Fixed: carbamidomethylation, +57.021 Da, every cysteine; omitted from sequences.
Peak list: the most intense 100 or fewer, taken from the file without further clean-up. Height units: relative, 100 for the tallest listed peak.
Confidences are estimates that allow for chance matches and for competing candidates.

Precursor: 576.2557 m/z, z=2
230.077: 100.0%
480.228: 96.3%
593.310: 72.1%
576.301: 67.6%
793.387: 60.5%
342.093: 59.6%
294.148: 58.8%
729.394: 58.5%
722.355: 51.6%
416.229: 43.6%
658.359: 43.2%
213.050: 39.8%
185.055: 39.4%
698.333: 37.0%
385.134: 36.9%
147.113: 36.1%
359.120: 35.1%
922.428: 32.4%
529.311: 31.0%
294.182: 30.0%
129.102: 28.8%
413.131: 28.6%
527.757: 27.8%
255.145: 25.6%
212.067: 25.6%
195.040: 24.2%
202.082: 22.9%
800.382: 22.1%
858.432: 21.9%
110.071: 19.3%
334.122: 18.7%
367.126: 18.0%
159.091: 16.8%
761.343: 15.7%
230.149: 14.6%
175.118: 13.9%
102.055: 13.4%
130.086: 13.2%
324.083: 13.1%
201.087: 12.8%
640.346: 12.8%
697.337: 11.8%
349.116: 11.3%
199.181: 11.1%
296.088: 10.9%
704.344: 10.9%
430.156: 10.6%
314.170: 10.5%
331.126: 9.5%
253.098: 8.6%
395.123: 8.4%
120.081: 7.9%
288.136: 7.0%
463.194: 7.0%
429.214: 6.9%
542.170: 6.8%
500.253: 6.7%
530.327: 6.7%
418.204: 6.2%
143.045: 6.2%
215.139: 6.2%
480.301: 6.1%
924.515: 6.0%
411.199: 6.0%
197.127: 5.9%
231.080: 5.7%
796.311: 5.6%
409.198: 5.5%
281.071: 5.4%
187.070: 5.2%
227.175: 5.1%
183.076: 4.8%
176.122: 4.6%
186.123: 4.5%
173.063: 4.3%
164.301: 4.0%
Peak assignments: 102.055 = immonium E; 129.102 = y1-H2O; 130.086 = y1-NH3; 147.113 = y1; 159.091 = immonium W; 183.076 = int. EA-H2O; 201.087 = int. EA; 202.082 = a2; 212.067 = b2-H2O; 213.050 = b2-NH3; 230.077 = b2; 230.149 = y2-CH4SO; 231.080 = b2+i; 294.148 = y2; 314.170 = int. AEI; 331.126 = a3; 334.122 = int. WM[Oxidation]; 342.093 = b3-NH3; 359.120 = b3; 411.199 = int. EIW-H2O; 413.131 = b4-NH3; 416.229 = y3-CH4SO; 429.214 = int. EIW; 430.156 = b4; 480.228 = y3; 500.253 = int. AEIW; 529.311 = y4-CH4SO; 542.170 = b5-NH3; 593.310 = y4; 658.359 = y5-CH4SO; 704.344 = y5-H2O; 722.355 = y5; 729.394 = y6-CH4SO; 793.387 = y6; 858.432 = y7-CH4SO; 922.428 = y7
Sequence: DNEAEIWM[Oxidation]K (high, 99%)
Chemical formula: C49H74N12O18S
Calculated monoisotopic mass: 1150.4965 Da
Explained intensity: 66%
Bond coverage: 7 of 8
Order taken from the database: D1-N2

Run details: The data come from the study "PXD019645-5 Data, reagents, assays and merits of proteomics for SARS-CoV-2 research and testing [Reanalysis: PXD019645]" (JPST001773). The peptides come from proteins digested with trypsin. These spectra were measured on Orbitrap Fusion Lumos.